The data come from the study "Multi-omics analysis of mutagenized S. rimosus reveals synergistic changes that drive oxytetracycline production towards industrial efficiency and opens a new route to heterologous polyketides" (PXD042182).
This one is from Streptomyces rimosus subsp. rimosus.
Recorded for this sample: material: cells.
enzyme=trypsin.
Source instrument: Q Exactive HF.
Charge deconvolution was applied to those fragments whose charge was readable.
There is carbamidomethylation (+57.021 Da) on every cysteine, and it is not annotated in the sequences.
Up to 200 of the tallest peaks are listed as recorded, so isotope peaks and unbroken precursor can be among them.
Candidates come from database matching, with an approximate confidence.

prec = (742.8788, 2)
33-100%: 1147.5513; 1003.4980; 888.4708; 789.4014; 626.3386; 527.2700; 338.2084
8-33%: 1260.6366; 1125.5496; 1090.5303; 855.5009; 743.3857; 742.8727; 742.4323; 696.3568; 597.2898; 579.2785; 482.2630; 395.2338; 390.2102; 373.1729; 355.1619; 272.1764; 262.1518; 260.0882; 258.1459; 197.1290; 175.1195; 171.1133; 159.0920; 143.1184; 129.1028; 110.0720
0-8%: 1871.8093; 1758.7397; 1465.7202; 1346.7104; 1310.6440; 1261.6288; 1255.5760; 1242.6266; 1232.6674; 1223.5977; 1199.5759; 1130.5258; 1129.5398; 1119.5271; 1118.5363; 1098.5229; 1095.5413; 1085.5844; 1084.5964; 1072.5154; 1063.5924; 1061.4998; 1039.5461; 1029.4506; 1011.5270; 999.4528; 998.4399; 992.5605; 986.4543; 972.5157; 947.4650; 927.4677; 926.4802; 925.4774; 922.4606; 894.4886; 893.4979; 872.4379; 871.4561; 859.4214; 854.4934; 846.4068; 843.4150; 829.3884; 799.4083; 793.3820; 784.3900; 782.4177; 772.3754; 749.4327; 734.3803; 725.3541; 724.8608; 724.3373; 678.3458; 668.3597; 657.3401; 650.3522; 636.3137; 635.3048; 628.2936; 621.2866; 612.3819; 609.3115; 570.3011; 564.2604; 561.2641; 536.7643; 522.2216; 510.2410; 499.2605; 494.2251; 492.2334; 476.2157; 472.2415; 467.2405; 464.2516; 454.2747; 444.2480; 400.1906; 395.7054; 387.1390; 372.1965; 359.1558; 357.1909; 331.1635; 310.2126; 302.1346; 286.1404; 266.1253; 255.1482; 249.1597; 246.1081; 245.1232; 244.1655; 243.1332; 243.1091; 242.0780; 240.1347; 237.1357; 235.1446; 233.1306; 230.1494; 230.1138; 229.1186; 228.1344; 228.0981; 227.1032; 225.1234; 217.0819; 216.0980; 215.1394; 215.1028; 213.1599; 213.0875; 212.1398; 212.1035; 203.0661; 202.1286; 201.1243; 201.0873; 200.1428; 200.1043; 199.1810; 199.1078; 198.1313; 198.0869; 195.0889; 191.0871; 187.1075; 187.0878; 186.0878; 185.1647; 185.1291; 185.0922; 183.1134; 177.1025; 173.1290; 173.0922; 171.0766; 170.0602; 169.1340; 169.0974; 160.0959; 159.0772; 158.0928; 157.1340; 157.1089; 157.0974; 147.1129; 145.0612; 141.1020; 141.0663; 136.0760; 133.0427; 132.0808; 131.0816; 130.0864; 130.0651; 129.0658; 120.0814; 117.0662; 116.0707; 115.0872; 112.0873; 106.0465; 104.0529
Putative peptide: (pyro)-QILGSDVYVHQSR
Conf.: 0.99
Modified residues: cyclisation to pyroglutamate on the N-terminus; Elemental formula: C65H101N19O21; Calculated mass: 1483.7419 Da; Intensity explained: 66%; Measured neutral mass: 1483.743 Da; Residues whose order the peaks leave open: Q1-I2
What each peak is:
imm(H) 110.0720
imm(R-NH3) 112.0873
internal-GS-CO 117.0662
imm(Y) 136.0760
internal-LG-CO 143.1184
internal-GS 145.0612
y1-H2O 157.1089
y1-NH3 158.0928
internal-LG 171.1133
y1 175.1195
internal-DV-CO 187.1075
a2 197.1290
internal-QS-H2O 198.0869
a2 M+1 198.1313
internal-SD 203.0661
internal-DV 215.1028
internal-QS 216.0980
b2 225.1234
internal-VH 237.1357
internal-LGS-H2O 240.1347
internal-GSD-H2O 242.0780
y2-NH3 245.1232
internal-LGS 258.1459
internal-GSD 260.0882
y2 262.1518
internal-HQ 266.1253
internal-SDV 302.1346
a3 310.2126
b3 338.2084
internal-GSDV 359.1558
y3-H2O 372.1965
internal-LGSD 373.1729
y3 390.2102
b4 395.2338
b5-H2O 464.2516
b5 482.2630
y4-NH3 510.2410
y4 527.2700
y9-H2O++ 536.7643
b6-H2O 579.2785
b6 597.2898
y5-NH3 609.3115
y5 626.3386
a7 668.3597
b7-H2O 678.3458
b7 696.3568
y6-NH3 772.3754
y6 789.4014
b8 859.4214
y7 888.4708
y8 1003.4980
y9-H2O 1072.5154
y9 1090.5303
b10 1095.5413
y10-H2O 1129.5398
y10-NH3 1130.5258
y10 1147.5513
b11 1223.5977
y11-H2O 1242.6266
y11 1260.6366
b12 1310.6440